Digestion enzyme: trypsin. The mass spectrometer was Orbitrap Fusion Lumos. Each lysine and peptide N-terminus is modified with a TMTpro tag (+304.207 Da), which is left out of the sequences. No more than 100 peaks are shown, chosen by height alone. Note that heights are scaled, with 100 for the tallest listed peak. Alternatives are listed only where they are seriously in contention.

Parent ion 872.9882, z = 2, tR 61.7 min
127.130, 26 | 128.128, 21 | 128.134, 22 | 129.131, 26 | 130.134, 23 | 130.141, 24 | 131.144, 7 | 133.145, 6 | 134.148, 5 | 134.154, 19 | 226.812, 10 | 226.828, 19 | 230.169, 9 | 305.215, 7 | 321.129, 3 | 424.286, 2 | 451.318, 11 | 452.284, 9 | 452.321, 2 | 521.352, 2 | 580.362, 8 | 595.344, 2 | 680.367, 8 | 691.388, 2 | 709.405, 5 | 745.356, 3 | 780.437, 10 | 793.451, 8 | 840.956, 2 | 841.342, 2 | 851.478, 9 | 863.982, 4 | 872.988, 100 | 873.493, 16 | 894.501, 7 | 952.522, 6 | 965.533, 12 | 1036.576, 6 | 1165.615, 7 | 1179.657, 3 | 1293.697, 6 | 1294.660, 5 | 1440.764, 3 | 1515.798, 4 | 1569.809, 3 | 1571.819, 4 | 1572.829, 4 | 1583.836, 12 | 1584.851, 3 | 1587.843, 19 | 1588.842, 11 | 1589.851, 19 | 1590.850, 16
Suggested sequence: FGGNLTAAEEK [near certain, 99%]
Modifications: only the fixed ones; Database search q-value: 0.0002; Order not shown by the fragments: none
Ions assigned:
872.988,p^2
127.130,tag reporter
129.131,tag reporter
130.141,tag reporter
130.134,tag reporter
128.134,tag reporter
128.128,tag reporter
134.154,tag reporter
873.493,p^2 M+1
965.533,b7
451.318,y1
780.437,y4
452.284,b1
851.478,y5
680.367,b4
580.362,y2
793.451,b5
131.144,tag reporter
894.501,b6
1165.615,b9
305.215,tag ion
952.522,y6
1293.697,y10
133.145,tag reporter
1036.576,b8
709.405,y3
134.148,tag reporter
1294.660,b10
863.982,p-18^2
1179.657,y8
424.286,a1
452.321,y1 M+1
691.388,y3-18